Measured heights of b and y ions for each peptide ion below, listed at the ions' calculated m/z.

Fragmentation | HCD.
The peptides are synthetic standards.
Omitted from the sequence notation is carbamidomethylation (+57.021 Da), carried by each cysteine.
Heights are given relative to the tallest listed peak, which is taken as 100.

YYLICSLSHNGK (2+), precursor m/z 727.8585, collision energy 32
147.113 2 [y1] | 204.134 5 [y2] | 318.177 11 [y3]
327.134 100 [b2] | 440.218 41 [b3] | 451.711 8 [y8++]
455.236 13 [y4] | 508.253 8 [y9++] | 542.268 19 [y5]
564.795 17 [y10++] | 646.327 9 [y11++] | 655.352 8 [y6]
742.384 27 [y7] | 902.415 79 [y8] | 1015.499 46 [y9]
1128.583 34 [y10] | 1291.646 2 [y11]

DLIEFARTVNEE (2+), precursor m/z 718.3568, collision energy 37
148.060 13 [y1] | 229.118 100 [b2] | 277.103 3 [y2]
342.202 21 [b3] | 391.146 6 [y3] | 471.245 7 [b4]
618.313 2 [b5] | 747.363 16 [y6] | 818.400 45 [y7]
845.452 7 [b7] | 946.499 7 [b8] | 965.469 64 [y8]
1045.568 5 [b9] | 1094.511 73 [y9] | 1159.611 8 [b10]
1207.595 17 [y10] | 1288.653 2 [b11]

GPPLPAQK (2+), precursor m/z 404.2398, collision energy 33
147.113 12 [y1] | 155.081 26 [b2] | 252.134 7 [b3]
275.171 10 [y2] | 346.208 7 [y3] | 365.218 1 [b4]
375.729 2 [y7++] | 443.261 100 [y4] | 556.345 10 [y5]
653.398 45 [y6]

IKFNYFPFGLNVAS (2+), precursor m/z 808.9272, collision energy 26
106.050 8 [y1] | 177.087 28 [y2] | 242.186 25 [b2]
276.155 9 [y3] | 389.255 10 [b3] | 390.198 9 [y4]
503.298 10 [b4] | 529.279 42 [b8++] | 614.332 10 [b10++]
666.361 49 [b5] | 671.353 68 [b11++] | 720.887 71 [b12++]
756.406 15 [b13++] | 804.425 97 [y8] | 813.429 100 [b6]
910.482 8 [b7] | 951.493 27 [y9] | 1057.551 22 [b8]
1114.572 26 [b9] | 1227.656 33 [b10] | 1341.699 39 [b11]
1440.767 7 [b12]

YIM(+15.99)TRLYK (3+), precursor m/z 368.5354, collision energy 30
147.113 67 [y1] | 277.155 10 [b2] | 290.184 3 [y4++]
310.176 19 [y2] | 340.708 19 [y5++] | 414.226 100 [y6++]
423.260 5 [y3] | 470.768 94 [y7++] | 579.361 15 [y4]
680.409 78 [y5] | 681.339 27 [b5] | 794.423 24 [b6]
827.444 62 [y6]

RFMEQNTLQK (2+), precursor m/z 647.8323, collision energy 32
147.113 54 [y1] | 275.171 40 [y2] | 388.255 10 [y3]
403.684 14 [b6++] | 435.217 15 [b3] | 454.208 47 [b7++]
564.260 19 [b4] | 692.318 30 [b5] | 806.361 34 [b6]
907.409 81 [b7] | 1020.493 100 [b8] | 1148.552 68 [b9]

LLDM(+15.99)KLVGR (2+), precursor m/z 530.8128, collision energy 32
175.119 75 [y1] | 227.175 56 [b2] | 232.140 50 [y2]
286.698 19 [y5++] | 331.209 50 [y3] | 342.202 31 [b3]
360.215 81 [y6++] | 417.729 94 [y7++] | 444.293 88 [y4]
474.271 75 [y8++] | 572.388 62 [y5] | 617.333 12 [b5]
719.423 31 [y6] | 834.450 100 [y7]

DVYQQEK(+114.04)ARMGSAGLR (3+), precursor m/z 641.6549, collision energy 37
175.119 28 [y1] | 215.103 18 [b2] | 345.224 3 [y3]
378.166 3 [b3] | 424.232 7 [y8++] | 459.751 15 [y9++]
503.294 5 [y5] | 560.315 14 [y6] | 580.819 25 [y10++]
645.341 47 [y11++] | 691.356 24 [y7] | 709.370 100 [y12++]
773.399 67 [y13++] | 854.931 84 [y14++]